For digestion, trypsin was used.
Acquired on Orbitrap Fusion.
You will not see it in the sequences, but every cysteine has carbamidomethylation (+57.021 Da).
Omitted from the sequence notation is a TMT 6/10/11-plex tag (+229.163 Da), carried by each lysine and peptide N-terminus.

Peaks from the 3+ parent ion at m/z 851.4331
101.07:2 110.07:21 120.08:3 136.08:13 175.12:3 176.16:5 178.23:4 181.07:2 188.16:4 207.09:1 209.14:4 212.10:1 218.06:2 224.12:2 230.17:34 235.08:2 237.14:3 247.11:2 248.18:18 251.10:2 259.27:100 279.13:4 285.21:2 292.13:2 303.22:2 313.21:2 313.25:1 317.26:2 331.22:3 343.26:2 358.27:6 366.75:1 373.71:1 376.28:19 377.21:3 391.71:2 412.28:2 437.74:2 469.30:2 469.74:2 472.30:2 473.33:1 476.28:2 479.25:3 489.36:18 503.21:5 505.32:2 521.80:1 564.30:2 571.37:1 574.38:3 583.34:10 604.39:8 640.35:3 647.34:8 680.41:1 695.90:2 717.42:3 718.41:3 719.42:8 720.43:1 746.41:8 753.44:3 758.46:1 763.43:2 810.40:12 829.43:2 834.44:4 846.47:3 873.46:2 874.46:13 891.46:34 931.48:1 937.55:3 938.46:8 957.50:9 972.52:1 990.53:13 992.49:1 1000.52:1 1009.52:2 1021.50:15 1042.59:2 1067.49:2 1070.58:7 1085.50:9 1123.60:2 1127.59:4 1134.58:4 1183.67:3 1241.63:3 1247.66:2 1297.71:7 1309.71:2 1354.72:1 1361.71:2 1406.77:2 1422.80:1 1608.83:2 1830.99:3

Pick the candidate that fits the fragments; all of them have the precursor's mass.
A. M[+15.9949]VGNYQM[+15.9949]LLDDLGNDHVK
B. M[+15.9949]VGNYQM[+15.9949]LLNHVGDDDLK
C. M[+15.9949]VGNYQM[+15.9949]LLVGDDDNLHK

B fits best. The counts of b and y ions that match are 9 for A, 17 for B and 9 for C.

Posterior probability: 99%
Matched peaks: 376.28: y1 | 489.36: y2 | 604.39: y3 | 719.42: y4 | 834.44: y5 | 891.46: y6 | 990.53: y7 | 1127.59: y8 | 564.30: y8^2 | 1241.63: y9 | 1354.72: y10 | 377.21: b1 | 476.28: b2 | 647.34: b4 | 810.40: b5 | 938.46: b6 | 1085.50: b7 | 358.27: y1-H2O | 873.46: y6-H2O | 972.52: y7-H2O | 412.28: b2-CH4SO | 469.30: b3-CH4SO | 583.34: b4-CH4SO | 746.41: b5-CH4SO | 874.46: b6-CH4SO | 1021.50: b7-CH4SO | 1067.49: b7-H2O | 1134.58: b8-CH4SO | 1247.66: b9-CH4SO | 1361.71: b10-CH4SO | 101.07: imm(Q) | 110.07: imm(H) | 136.08: imm(Y) | 230.17: intact tag